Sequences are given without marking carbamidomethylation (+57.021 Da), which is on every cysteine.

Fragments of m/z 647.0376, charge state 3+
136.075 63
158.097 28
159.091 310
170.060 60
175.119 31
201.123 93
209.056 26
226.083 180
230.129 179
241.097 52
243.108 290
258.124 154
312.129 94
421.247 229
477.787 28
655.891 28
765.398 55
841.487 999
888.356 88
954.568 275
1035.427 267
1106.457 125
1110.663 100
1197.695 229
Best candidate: NQSLSVLSGVLPAQELKR, very likely
Calculated mass: 1938.0898 Da
Share of listed intensity explained: 65%
Backbone bonds with an ion: 7 of 17
Measured neutral mass: 1938.091 Da
Residues the ladder does not order: N1-Q2, S3-V6, G9-V10, P12-K17
Peak assignments: y1 at 175.119, SL internal at 201.123, b2-NH3 at 226.083, b2 at 243.108, b3-H2O at 312.129, y7++ at 421.247, y8++ at 477.787, y12++ at 655.891, y7 at 841.487, y8 at 954.568, y10 at 1110.663, y11 at 1197.695

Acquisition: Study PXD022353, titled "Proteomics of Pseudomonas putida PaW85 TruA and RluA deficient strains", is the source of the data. The sample under study is from Pseudomonas putida KT2440. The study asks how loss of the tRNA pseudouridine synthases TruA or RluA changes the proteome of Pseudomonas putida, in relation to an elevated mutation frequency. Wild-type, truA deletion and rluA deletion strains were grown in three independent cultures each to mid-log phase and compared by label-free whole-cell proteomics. Sample details: strain: PaW85 (KT2440 isogenic); material: whole cells; genotype: wild type; medium: M9 glucose + casamino acids; time: mid-log phase. Proteolysis: trypsin. Data were collected on LTQ Orbitrap XL.